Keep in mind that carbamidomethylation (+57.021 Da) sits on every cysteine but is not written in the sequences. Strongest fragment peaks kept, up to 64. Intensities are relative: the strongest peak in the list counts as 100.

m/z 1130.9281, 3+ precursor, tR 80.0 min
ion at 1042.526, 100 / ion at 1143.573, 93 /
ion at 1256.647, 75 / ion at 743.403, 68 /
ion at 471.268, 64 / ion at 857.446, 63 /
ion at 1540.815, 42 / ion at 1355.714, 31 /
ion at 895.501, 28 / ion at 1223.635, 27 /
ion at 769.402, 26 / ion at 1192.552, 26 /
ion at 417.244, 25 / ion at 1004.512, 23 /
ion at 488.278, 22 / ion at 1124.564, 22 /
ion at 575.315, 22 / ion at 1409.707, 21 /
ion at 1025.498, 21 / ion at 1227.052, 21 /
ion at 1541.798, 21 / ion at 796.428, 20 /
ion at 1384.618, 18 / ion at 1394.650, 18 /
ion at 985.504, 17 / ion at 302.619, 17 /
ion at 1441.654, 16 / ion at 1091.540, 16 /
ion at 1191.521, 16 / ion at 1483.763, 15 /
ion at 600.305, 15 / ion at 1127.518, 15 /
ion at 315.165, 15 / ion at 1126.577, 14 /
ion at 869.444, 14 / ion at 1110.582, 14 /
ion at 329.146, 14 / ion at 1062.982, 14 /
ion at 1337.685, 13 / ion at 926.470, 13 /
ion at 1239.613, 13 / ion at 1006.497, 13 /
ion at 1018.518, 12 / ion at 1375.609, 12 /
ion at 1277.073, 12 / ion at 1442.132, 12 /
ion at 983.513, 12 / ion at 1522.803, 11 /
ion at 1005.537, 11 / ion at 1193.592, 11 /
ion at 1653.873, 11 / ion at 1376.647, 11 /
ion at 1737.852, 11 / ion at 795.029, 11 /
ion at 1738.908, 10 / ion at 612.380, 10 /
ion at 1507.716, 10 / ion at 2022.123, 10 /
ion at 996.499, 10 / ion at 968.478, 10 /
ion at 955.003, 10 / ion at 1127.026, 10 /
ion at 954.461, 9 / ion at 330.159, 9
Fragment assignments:
417.244  y_5
488.278  y_6 +A
575.315  y_7 +S
743.403  y_9 +PA
857.446  y_10 +N
985.504  y_11 +Q
1042.526  y_12 +G
1143.573  y_13 +T
1256.647  y_14 +I
1355.714  y_15 +V
1483.763  y_17 +GA
1540.815  y_18 +G
1653.873  y_19 +L
329.146  b_3 +AEQ
1025.498  b_9
1124.564  b_10 +V
1223.635  b_11 +V
769.402  b_14 2+ +SQV
1737.852  b_16 +AE
869.444  b_16 2+
1018.518  b_20 2+
315.165  y_8-NH3 2+
968.478  y_11-NH3
1239.613  y_14-NH3
1522.803  y_18-H2O
Rank 1: AEQPWGEKVVVSQVAELGGAVITGQNPASAGGVGK, very strong
Modified residues: none; Theoretical neutral mass: 3389.7579 Da; Explained intensity: 56%; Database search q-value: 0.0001; Protein match: D-lactate dehydratase (ASPBRDRAFT_55425, A0A1L9UKH0); Position in protein: 192-226; Organism: Aspergillus brasiliensis; Measured neutral mass: 3389.762 Da; Stretches of unproven order: A1-Q3, P4-V9, S12-V14, A15-E16, G19-A20, P27-A28, G31-K35

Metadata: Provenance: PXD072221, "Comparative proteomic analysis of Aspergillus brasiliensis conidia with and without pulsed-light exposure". Sample source (organism): Aspergillus brasiliensis CBS 101740. Proteolysis: trypsin. Acquisition instrument: Q Exactive HF.